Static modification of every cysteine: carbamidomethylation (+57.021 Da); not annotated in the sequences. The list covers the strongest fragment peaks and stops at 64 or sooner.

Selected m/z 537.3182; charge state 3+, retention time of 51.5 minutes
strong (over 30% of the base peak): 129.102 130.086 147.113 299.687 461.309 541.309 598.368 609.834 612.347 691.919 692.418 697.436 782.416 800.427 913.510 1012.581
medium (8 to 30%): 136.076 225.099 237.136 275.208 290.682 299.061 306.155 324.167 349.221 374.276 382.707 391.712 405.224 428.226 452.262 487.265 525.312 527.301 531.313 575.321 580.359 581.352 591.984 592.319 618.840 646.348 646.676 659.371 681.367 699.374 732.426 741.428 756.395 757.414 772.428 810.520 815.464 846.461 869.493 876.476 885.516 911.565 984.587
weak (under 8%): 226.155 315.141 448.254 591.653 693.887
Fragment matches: y1 at 147.113; y2 at 275.208; y3 at 374.276; y4 at 461.309; y5 at 598.368; y5++ at 299.687; y6 at 697.436; y6++ at 349.221; y7 at 810.520; y8 at 911.565; b2 at 315.141; b3 at 428.226; b4 at 541.309; b5 at 612.347; b6 at 699.374; b7 at 800.427; b8 at 913.510; b9 at 1012.581; b10++ at 575.321; b11++ at 618.840; b13++ at 732.426; y1-H2O at 129.102; y1-NH3 at 130.086; y5-H2O at 580.359; y5-H2O++ at 290.682; b6-H2O at 681.367; b7-H2O at 782.416; b7-H2O++ at 391.712; b8-H2O++ at 448.254; b11-H2O++ at 609.834; b12-H2O++ at 659.371; a7 at 772.428; a8 at 885.516; a9 at 984.587; parent-H2O+++ at 531.313; int(HS) at 225.099; int(VH) at 237.136; int(VHS-H2O) at 306.155; int(VHS) at 324.167; int(HSVK) at 452.262
Best candidate: (+43.01)-DRLLASTLVHSVKK, 99%
Modifications: carbamylation on the N-terminus; Chemical formula: C70H124N22O21; Theoretical neutral mass: 1608.9311 Da; Bond coverage: 12 of 13; Protein: Bcl-2-associated transcription factor 1 (BCLAF1, Q9NYF8); Species: Homo sapiens; Precursor neutral mass: 1608.933 Da; Residues whose order the peaks leave open: D1-R2

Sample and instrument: Species: Homo sapiens. Sample details: strain: U2OS; treatment: hydroxyurea; time: 2 h; extract: His10-SUMO-2 conjugate purification (denaturing). The peptides result from digestion with trypsin. For these spectra the fragmentation method was HCD.